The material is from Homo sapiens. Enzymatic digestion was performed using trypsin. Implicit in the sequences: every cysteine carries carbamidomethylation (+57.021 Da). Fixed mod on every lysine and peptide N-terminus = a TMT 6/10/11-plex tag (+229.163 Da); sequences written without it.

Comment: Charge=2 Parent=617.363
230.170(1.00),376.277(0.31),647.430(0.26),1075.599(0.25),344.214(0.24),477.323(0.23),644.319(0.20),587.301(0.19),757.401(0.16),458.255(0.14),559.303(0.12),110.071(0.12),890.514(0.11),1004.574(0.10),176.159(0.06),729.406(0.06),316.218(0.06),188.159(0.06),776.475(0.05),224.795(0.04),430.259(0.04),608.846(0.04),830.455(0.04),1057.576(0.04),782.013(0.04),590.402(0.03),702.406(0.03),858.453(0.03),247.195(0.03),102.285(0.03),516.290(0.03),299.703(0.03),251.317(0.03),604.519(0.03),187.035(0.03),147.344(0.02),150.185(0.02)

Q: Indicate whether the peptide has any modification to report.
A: No, nothing to report.

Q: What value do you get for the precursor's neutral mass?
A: 1232.711 Da, where the mass equals 2 times (m/z − 1.00728).

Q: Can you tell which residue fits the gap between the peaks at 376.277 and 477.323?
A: The distance between the peaks is 101.046, which fits the residue mass of threonine (T), 101.048.

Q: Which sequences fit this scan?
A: NNEGLTK (99%)

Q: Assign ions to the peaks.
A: {"376.28": "y1+", "477.32": "y2+", "590.40": "y3+", "647.43": "y4+", "776.48": "y5+", "890.51": "y6+", "344.21": "b1+", "458.26": "b2+", "587.30": "b3+", "644.32": "b4+", "757.40": "b5+", "858.45": "b6+", "316.22": "a1+", "430.26": "a2+", "559.30": "a3+", "729.41": "a5+", "830.46": "a6+", "608.85": "precursor-NH3++", "230.17": "intact tag"}

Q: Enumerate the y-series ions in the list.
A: y1, y2, y3, y4, y5 and y6.

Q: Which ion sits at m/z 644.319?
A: mz=644.319; ion=b4+; description=the first 4 residues (NNEG), charge 1+

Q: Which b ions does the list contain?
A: b1, b2, b3, b4, b5 and b6.

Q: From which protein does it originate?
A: Serine/threonine-protein kinase/endoribonuclease IRE1 (ERN1, O75460), residues 89 to 95.